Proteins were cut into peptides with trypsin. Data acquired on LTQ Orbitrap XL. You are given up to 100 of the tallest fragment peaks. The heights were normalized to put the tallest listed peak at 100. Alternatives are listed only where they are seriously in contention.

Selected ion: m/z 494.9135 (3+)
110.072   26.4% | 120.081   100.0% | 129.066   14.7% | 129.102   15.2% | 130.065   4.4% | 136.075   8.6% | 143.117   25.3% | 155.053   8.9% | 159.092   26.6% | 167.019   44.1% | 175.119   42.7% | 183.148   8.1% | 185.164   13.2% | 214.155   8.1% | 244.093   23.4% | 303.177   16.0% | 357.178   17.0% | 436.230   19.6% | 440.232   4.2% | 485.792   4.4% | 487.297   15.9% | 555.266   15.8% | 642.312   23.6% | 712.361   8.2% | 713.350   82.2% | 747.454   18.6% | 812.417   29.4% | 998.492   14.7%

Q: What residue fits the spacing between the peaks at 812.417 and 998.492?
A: Spacing 186.075 -> tryptophan (W), residue mass 186.079.

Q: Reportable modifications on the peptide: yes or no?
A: No, none.

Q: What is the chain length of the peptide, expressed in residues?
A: Peptide length = 13 residues.

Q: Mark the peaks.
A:
m/z 175.119: y1
m/z 303.177: y2
m/z 440.232: y3
m/z 642.312: y5
m/z 713.350: y6
m/z 812.417: y7
m/z 998.492: y8
m/z 129.066: b2
m/z 357.178: b4
m/z 555.266: y9-NH3++
m/z 214.155: a3
m/z 244.093: internal-DQ
m/z 110.072: imm H
m/z 159.092: imm W

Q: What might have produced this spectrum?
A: AGLDQWVAAMHQR (near certain)

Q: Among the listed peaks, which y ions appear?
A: y1, y2, y3, y5, y6, y7 and y8.

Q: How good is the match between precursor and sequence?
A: Expected m/z 494.9139; deviation -0.7 ppm.